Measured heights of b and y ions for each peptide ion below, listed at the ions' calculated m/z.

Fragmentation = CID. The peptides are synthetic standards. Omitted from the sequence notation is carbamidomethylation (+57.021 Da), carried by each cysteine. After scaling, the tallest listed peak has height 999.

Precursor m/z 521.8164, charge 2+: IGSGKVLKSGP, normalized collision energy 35
171.113	61	b2
173.092	61	y2
260.124	122	y3
300.689	41	y6^2
315.166	122	b4
364.737	82	y7^2
388.219	285	y4
392.258	41	b8^2
393.248	326	y8^2
435.774	122	b9^2
436.764	999	y9^2
443.261	143	b5
464.285	408	b10^2
465.274	347	y10^2
501.303	489	y5
542.330	245	b6
600.372	510	y6
655.414	367	b7
728.466	245	y7
783.509	367	b8
785.488	41	y8
870.541	122	b9
872.520	367	y9
927.562	204	b10

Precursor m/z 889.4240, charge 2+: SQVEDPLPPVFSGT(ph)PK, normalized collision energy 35
315.166	40	b3
425.180	20	y3
444.209	50	b4
456.715	30	y8^2
482.201	40	y4
505.241	90	y9^2
559.236	210	b5
569.233	90	y5
610.310	90	y11^2
656.289	30	b6
667.823	80	y12^2
716.302	150	y6
732.345	80	y13^2
769.373	759	b7
781.879	80	y14^2
815.370	80	y7
845.908	190	y15^2
866.425	300	b8
912.423	110	y8
963.478	60	b9
1009.475	999	y9
1062.547	80	b10
1122.559	70	y10
1209.615	80	b11
1219.612	699	y11
1296.647	20	b12
1334.639	220	y12
1353.668	20	b13
1463.682	40	y13
1534.682	60	b14
1562.750	10	y14

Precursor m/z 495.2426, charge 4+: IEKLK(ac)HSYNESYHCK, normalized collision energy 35
147.113	10	y1
222.605	70	y3^2
242.660	10	b4^2
243.134	130	b2
304.136	40	y4^2
307.143	100	y2
327.713	20	b5^2
347.652	120	y5^2
371.229	20	b3
385.877	40	b9^3
396.242	160	b6^2
412.174	40	y6^2
428.891	80	b10^3
439.758	40	b7^2
442.184	180	y10^3
444.202	200	y3
457.902	60	b11^3
469.195	70	y7^2
484.313	70	b4
512.256	20	b12^3
521.290	20	b8^2
536.581	140	y12^3
550.727	60	y8^2
557.942	50	b13^3
578.311	130	b9^2
579.279	999	y13^3
594.243	330	y9^2
607.266	190	y4
611.286	140	b14^3
622.293	799	y14^3
642.833	240	b10^2
654.419	70	b5
662.772	130	y10^2
686.349	150	b11^2
694.298	120	y5
747.825	20	y11^2
767.880	30	b12^2
804.367	60	y12^2
823.340	10	y6
937.383	30	y7

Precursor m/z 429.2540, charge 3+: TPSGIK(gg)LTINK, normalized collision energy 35
147.113	30	y1
199.108	30	b2
261.156	50	y2
286.140	20	b3
294.689	10	y5^2
343.161	40	b4
349.695	120	b6^2
374.240	90	y3
406.237	70	b7^2
415.758	80	y6^2
456.245	210	b5
472.300	50	y7^2
475.287	210	y4
500.811	30	y8^2
513.303	40	b9^2
544.327	999	y9^2
570.325	80	b10^2
592.854	210	y10^2
698.383	20	b6
811.467	10	b7

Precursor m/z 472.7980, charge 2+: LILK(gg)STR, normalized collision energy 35
175.119	30	y1
227.175	320	b2
276.167	70	y2
303.172	20	y4^2
340.259	60	b3
359.714	929	y5^2
363.199	250	y3
416.256	300	y6^2
582.397	140	b4
605.337	350	y4
669.429	40	b5
718.421	999	y5
770.477	30	b6
831.505	20	y6

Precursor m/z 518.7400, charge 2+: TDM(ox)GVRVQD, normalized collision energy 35
217.082	120	b2
262.103	150	y2
338.658	20	b6^2
361.172	120	y3
364.117	80	b3
388.192	50	b7^2
410.703	699	y7^2
421.139	90	b4
452.221	999	b8^2
468.216	110	y8^2
616.341	50	y5
673.363	420	y6
676.308	240	b6
775.377	290	b7
820.398	250	y7
903.435	20	b8